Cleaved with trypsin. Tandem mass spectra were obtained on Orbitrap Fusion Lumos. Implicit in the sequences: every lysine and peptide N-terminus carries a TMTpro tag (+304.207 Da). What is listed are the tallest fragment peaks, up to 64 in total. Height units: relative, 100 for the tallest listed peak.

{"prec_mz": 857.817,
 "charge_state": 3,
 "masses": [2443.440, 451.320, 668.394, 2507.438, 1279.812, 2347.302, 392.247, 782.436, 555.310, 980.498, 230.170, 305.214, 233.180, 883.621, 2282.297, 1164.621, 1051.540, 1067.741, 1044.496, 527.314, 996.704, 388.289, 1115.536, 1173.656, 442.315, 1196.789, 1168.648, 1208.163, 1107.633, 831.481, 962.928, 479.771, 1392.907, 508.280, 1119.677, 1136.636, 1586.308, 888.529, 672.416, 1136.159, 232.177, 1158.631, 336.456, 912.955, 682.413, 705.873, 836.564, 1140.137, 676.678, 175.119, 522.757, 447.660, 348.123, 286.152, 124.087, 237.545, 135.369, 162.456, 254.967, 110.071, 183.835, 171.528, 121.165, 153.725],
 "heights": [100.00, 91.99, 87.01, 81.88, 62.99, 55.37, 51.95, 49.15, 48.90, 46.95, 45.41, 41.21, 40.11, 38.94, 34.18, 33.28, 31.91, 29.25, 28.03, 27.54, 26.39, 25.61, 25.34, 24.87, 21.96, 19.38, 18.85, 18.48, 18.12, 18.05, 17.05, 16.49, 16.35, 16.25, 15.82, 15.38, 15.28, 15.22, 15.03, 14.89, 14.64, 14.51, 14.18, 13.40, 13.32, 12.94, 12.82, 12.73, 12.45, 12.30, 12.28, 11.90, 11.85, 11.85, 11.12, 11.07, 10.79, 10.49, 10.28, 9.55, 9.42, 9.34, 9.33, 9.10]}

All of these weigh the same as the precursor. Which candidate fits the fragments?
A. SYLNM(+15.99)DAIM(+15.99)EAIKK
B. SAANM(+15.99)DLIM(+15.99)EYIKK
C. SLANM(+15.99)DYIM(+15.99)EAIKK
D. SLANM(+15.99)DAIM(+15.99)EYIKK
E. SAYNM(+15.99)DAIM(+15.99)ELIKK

Select A (SYLNM(+15.99)DAIM(+15.99)EAIKK). Matched b and y fragment ions: 13 for A, 5 for B, 9 for C, 5 for D and 5 for E.

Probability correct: 99%
Annotation: 451.320 = y1 +K | 883.621 = y2 +K | 442.315 = y2++ | 996.704 = y3 +I | 1067.741 = y4 +A | 1196.789 = y5 +E | 672.416 = y6++ +M(+15.99) | 392.247 = b1 +S | 555.310 = b2 +Y | 668.394 = b3 +L | 782.436 = b4 +N | 1044.496 = b6 +M(+15.99)D | 1115.536 = b7 +A | 1392.907 = y7-CH4SO | 980.498 = b6-CH4SO | 1051.540 = b7-CH4SO | 1164.621 = b8-CH4SO | 527.314 = a2 | 348.123 = int. M(+15.99)EA | 305.214 = whole tag